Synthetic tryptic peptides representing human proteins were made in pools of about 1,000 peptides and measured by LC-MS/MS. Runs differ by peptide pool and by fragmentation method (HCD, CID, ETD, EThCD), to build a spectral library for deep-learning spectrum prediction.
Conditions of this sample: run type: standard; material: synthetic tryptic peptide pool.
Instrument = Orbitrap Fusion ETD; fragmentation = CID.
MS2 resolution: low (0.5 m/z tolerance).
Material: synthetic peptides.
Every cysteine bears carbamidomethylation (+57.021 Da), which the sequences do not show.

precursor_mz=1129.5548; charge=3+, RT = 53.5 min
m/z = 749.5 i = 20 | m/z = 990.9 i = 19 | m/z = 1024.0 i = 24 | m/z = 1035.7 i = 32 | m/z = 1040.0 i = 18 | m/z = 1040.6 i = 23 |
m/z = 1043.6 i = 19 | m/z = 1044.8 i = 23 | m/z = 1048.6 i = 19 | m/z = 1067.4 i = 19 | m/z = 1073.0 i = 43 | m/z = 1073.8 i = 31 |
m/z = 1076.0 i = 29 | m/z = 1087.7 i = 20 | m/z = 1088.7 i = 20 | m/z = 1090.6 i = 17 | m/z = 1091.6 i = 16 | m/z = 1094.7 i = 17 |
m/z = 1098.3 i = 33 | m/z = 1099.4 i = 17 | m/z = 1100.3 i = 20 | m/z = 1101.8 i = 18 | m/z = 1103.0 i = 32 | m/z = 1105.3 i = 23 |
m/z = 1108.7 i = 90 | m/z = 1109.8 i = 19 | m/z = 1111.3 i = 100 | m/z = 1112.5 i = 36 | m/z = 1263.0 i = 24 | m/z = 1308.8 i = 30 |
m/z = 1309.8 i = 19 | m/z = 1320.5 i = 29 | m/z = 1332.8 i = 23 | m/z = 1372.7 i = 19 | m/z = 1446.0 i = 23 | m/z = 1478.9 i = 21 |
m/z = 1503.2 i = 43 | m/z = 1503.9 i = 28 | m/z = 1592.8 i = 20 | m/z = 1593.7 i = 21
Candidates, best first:
1) GILVNM[+15.9949]DNNIIQHYSNHVAFLLDMGELDGK (probable)
PTMs: oxidation on M6 | Share of listed intensity explained: 26% | Backbone bonds with an ion: 9 of 29 | Order not shown by the fragments: G1-I2, L3-N5, M6-I11, Q12-H13, Y14-H17, L21-D23, M24-K30
Peak assignments:
y7: 749.5
b17^2: 990.9
y18^2 or b27^3: 1024.0
b18^2: 1040.0
y28^3: 1073.0
b19^2: 1076.0
y19^2: 1087.7
y10: 1090.6
y12: 1308.8
y12 isotope: 1309.8
y25^2: 1446.0
b13: 1478.9